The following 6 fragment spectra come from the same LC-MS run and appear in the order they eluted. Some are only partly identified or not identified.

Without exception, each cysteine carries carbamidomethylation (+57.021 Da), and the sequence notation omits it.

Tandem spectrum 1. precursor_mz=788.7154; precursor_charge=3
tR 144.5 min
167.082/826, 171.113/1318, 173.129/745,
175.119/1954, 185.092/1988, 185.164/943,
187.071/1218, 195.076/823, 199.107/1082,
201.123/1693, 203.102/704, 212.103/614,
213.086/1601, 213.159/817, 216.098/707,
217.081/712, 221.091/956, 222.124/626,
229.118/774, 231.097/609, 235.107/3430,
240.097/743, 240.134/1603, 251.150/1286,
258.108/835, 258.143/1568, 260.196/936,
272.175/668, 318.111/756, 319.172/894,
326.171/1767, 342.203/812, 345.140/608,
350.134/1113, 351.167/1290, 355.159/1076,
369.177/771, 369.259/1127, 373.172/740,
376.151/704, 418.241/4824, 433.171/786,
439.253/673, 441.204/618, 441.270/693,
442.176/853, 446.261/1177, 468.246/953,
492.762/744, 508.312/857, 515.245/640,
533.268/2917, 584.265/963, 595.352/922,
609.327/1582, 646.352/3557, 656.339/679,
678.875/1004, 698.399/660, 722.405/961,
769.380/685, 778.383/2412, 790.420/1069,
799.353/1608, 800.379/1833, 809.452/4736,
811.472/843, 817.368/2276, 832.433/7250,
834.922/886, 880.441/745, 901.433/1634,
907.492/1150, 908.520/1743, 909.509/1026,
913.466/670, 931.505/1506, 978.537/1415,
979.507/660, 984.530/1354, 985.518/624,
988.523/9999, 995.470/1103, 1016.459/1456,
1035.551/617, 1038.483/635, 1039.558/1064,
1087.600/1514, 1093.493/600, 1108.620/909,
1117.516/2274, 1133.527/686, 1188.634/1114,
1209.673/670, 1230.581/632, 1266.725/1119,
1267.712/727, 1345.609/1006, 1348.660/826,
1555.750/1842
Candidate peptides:
#1 VASEQSSQPTCTVGVWIDVGSR isolated at M+1 [90%]
Chemical formula: C99H159N29O36S | Bonds covered: 14 of 21
Peak labels: 171.11 is b2; 175.12 is y1; 240.13 is b3-H2O; 258.14 is b3; 319.17 is y3; 345.14 is int SEQ; 369.18 is b4-H2O; 418.24 is y4; 515.25 is b5; 533.27 is y5; 584.27 is b6-H2O; 646.35 is y6; 799.35 is b8-H2O; 817.37 is b8; 832.43 is y7; 931.51 is y8; 988.52 is y9; 1188.63 is y11; 1348.66 is y12

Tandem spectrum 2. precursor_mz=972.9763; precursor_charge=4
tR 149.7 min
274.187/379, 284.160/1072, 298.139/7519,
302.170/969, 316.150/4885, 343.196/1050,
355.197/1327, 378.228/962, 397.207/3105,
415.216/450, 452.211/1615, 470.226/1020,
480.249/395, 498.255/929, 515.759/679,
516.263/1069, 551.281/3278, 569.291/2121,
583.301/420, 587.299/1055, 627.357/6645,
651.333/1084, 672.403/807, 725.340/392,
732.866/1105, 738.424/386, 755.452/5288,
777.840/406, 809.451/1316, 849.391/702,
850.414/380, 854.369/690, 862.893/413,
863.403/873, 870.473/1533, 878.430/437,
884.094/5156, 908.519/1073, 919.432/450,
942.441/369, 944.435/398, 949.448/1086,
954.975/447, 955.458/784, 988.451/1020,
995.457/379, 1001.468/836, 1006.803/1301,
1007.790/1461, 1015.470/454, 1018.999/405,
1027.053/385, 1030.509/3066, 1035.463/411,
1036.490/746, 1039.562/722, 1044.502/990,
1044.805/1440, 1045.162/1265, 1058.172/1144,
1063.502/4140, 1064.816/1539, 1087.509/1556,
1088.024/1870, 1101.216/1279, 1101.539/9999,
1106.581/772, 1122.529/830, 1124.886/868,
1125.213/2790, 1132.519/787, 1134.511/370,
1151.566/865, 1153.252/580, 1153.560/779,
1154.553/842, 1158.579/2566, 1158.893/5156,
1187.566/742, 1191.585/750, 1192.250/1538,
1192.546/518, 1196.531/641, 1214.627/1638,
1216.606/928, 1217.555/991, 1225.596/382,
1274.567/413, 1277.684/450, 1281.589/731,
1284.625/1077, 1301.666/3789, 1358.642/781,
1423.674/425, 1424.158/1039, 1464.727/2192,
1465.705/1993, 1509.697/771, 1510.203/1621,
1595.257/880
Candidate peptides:
#1 DVTVTAIGIGDMFHEKHESENLYSIACDKPQQVR isolated at M+1 [85%]
Chemical formula: C167H263N47O56S2 | Bonds covered: 20 of 33
Peak labels: 274.19 is y2; 284.16 is int TVT-H2O; 298.14 is b3-H2O; 302.17 is int TVT; 316.15 is b3; 343.20 is int TAIG; 378.23 is y6++; 397.21 is b4-H2O; 415.22 is b4; 498.26 is b5-H2O; 515.76 is y8++; 516.26 is b5; 551.28 is y9++; 569.29 is b6-H2O; 587.30 is b6; 627.36 is y5; 651.33 is y11++; 725.34 is y18+++; 732.87 is y12++; 738.42 is y6-NH3; 755.45 is y6; 870.47 is y7; 949.45 is y23+++; 1006.80 is b27+++; 1019.00 is y17++; 1030.51 is y8; 1044.50 is y26+++; 1045.16 is b28+++; 1063.50 is y27+++; 1087.51 is y18++; 1101.22 is y28+++; 1101.54 is y9; 1124.89 is y29+++; 1125.21 is y29+++ isotope; 1151.57 is y19++; 1158.58 is y30+++; 1191.59 is y31+++; 1214.63 is y10; 1284.63 is y21++; 1301.67 is y11; 1423.67 is y23++; 1464.73 is y12; 1509.70 is b27++; 1510.20 is b27++ isotope

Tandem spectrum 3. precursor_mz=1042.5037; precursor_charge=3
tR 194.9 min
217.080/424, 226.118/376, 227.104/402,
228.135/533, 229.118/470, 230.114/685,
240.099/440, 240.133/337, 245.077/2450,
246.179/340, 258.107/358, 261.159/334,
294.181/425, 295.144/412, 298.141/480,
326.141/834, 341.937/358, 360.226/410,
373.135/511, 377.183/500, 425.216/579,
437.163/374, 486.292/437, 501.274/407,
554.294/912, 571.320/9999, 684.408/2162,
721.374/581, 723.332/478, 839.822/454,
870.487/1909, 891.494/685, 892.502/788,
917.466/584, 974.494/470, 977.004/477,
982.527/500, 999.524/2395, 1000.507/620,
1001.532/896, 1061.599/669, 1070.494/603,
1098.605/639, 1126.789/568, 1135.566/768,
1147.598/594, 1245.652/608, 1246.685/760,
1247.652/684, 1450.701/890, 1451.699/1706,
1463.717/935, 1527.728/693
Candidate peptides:
#1 EVDEQMLNVQNKNSSYFVEWIPNNVK isolated at M+1 [55%]
#2 EVDEQMLNVQNKN[+0.9840]SSYFVEWIPNNVK [10%]
#3 EVDEQMLNVQN[+0.9840]KNSSYFVEWIPNNVK [10%]
#4 EVDEQMLN[+0.9840]VQNKNSSYFVEWIPNNVK [10%]
Peak labels under the best match: 217.08 is int DE-CO; 228.14 is int LN; 229.12 is b2; 230.11 is int EQ-CO; 240.10 is int EQ-H2O; 245.08 is int DE; 246.18 is y2; 258.11 is int EQ; 360.23 is y3; 373.14 is int DEQ; 425.22 is int PNNV; 554.29 is y5-NH3; 571.32 is y5; 684.41 is y6; 870.49 is y7; 999.52 is y8; 1098.61 is y9; 1245.65 is y10

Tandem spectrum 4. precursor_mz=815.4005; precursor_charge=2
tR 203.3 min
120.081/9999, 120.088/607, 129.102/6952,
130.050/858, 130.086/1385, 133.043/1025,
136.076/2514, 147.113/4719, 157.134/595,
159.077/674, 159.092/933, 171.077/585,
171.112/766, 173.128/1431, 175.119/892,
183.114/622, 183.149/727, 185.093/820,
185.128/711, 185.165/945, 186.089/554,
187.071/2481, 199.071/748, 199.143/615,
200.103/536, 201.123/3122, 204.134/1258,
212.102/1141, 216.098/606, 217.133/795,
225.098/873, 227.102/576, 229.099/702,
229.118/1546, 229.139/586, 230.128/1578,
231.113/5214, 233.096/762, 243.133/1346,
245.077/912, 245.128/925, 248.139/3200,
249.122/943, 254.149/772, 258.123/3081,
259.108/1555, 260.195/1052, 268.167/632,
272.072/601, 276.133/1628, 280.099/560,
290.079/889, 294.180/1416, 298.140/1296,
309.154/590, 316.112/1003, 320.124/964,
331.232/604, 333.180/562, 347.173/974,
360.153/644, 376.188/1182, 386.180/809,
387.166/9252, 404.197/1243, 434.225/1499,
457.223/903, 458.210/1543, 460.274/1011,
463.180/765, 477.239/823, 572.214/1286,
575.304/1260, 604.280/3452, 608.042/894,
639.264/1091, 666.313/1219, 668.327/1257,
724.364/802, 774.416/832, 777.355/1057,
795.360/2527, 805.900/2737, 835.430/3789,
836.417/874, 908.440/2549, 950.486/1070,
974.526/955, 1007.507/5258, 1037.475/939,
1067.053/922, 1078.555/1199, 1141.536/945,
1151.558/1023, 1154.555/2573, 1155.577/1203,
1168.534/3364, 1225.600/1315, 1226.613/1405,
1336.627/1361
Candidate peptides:
#1 QFQAFGDLFDEAIK isolated at M+1 [90%]
Chemical formula: C76H109N17O23 | Bonds covered: 10 of 13
Peak labels: 120.08 is immonium F; 129.10 is y1-H2O; 130.09 is y1-NH3; 147.11 is y1; 157.13 is int AI-CO; 185.13 is int AI; 200.10 is int QA; 201.12 is int DL-CO; 229.12 is int DL; 245.08 is int DE; 248.14 is a2; 258.12 is b2-H2O; 259.11 is b2-NH3; 260.20 is y2; 276.13 is b2; 316.11 is int DEA; 320.12 is int FGD; 331.23 is y3; 347.17 is int FQA; 376.19 is int DLF; 386.18 is b3-H2O; 387.17 is b3-NH3; 404.20 is b3; 457.22 is b4-H2O; 458.21 is b4-NH3; 460.27 is y4; 463.18 is int FDEA; 575.30 is y5; 604.28 is b5-H2O; 668.33 is y12-H2O++; 805.90 is precursor-H2O++; 950.49 is y8; 1007.51 is y9; 1037.48 is b9-NH3; 1154.56 is y10; 1225.60 is y11; 1226.61 is y11 isotope; 1336.63 is y12-NH3

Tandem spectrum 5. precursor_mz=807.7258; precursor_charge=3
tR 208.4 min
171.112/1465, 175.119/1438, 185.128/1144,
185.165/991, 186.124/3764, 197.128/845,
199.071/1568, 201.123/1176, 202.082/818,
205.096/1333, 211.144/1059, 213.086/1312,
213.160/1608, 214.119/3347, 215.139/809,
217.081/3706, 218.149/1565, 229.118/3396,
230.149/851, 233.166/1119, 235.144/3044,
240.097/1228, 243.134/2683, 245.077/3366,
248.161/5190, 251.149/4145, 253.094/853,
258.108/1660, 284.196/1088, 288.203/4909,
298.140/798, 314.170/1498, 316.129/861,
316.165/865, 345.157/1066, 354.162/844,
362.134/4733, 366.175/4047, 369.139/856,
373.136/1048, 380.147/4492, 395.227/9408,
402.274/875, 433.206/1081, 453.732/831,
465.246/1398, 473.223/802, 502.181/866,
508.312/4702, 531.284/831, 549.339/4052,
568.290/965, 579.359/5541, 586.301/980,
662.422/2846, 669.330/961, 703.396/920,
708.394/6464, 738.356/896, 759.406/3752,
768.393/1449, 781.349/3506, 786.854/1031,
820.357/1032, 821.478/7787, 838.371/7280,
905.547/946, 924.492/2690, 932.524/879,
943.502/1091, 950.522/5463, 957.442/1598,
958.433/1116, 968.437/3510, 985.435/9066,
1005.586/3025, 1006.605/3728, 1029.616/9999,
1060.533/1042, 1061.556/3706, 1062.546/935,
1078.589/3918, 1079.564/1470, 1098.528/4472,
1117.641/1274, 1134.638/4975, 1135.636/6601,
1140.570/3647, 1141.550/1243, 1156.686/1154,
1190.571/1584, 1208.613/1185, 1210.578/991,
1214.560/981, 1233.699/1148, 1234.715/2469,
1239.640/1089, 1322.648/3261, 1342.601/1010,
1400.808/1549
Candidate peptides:
#1 LHDVNSDGFLDEQELEALFTK isolated at M+1 [90%]
Chemical formula: C107H162N26O38 | Bonds covered: 15 of 20
Peak labels: 230.15 is y2-H2O; 248.16 is y2; 251.15 is b2; 314.17 is int LEA; 366.18 is b3; 373.14 is int DEQ; 395.23 is y3; 433.21 is int DGFL; 465.25 is b4; 502.18 is int DEQE; 508.31 is y4; 531.28 is y9-NH3++; 579.36 is y5; 708.39 is y6; 781.35 is b7; 820.36 is b8-H2O; 821.48 is y7; 838.37 is b8; 932.52 is y8-H2O; 950.52 is y8; 957.44 is a9; 985.44 is b9; 1061.56 is y9-NH3; 1078.59 is y9; 1098.53 is b10; 1190.57 is y10-NH3; 1322.65 is y11; 1342.60 is b12

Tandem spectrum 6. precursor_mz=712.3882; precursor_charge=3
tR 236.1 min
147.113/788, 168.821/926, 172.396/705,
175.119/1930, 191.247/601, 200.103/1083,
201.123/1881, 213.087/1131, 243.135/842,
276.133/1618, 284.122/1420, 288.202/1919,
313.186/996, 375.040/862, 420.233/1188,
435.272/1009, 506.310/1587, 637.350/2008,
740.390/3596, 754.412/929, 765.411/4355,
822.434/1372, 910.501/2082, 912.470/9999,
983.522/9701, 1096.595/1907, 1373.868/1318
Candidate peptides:
#1 QKLSPDAVAQLAFQMAFLR isolated at M+1 [90%]
Chemical formula: C97H156N26O26S | Bonds covered: 12 of 18
Peak labels: 175.12 is y1; 200.10 is int AQ; 201.12 is int LS; 213.09 is int PD; 276.13 is int FQ; 288.20 is y2; 313.19 is int AQL; 420.23 is b8++; 435.27 is y3; 506.31 is y4; 637.35 is y5; 740.39 is b7; 765.41 is y6; 822.43 is b8-NH3; 910.50 is b9; 912.47 is y7; 983.52 is y8; 1096.60 is y9

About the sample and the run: Sample species: Homo sapiens. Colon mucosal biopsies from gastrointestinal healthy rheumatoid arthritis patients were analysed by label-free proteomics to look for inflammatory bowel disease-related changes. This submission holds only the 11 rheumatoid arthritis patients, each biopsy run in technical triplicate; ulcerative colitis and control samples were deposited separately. Proteins were cut into peptides with trypsin. Fragmentation technique: HCD.